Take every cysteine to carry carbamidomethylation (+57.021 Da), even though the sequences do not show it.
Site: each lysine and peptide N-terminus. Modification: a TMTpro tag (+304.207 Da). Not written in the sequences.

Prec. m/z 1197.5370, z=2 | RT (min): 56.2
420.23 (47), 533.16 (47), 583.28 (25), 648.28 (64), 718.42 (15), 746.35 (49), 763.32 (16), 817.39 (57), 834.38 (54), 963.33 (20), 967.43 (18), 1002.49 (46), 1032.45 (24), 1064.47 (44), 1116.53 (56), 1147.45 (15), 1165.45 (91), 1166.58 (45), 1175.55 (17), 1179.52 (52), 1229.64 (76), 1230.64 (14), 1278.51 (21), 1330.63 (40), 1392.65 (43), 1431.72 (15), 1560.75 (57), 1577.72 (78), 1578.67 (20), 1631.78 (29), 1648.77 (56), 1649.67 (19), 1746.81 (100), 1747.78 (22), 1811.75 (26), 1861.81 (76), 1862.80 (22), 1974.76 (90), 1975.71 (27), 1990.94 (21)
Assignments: 533.16 (y5); 648.28 (y6); 763.32 (y7); 834.38 (y8); 963.33 (y9); 1064.47 (y10); 1165.45 (y11); 1278.51 (y12); 1392.65 (y13); 1577.72 (y15); 1648.77 (y16); 1811.75 (y17); 1974.76 (y18); 420.23 (b1); 583.28 (b2); 746.35 (b3); 817.39 (b4); 1002.49 (b6); 1116.53 (b7); 1229.64 (b8); 1330.63 (b9); 1431.72 (b10); 1560.75 (b11); 1631.78 (b12); 1746.81 (b13); 1861.81 (b14); 1990.94 (b15); 1147.45 (y11-H2O); 718.42 (a3); 1166.58 (y11 isotope); 1230.64 (b8 isotope); 1578.67 (y15 isotope); 1649.67 (y16 isotope); 1747.78 (b13 isotope); 1862.80 (b14 isotope); 1975.71 (y18 isotope)
Sequences that fit:
  DYYAGQNITTEADDEGDGR (0.99)
Formula: C93[13C]7H149N25[15N]2O41 | Intensity explained: 93% | Cleavages seen: 14 of 18 | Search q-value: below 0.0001 | From protein: Aminopeptidase Y (Arg, Lys, Leu preference) (KY5_4733c, A0A291QDH2) | Location: 228-246

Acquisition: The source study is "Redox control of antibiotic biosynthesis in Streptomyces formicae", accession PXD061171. The sample was prepared from Streptomyces formicae. The sample: material: whole-cell biomass; medium: SFM agar; time: 5 days growth. Protein digestion was performed with trypsin. The instrument was Orbitrap Eclipse, and the fragmentation method was CID. Expect fragment mass errors of up to 0.5 m/z.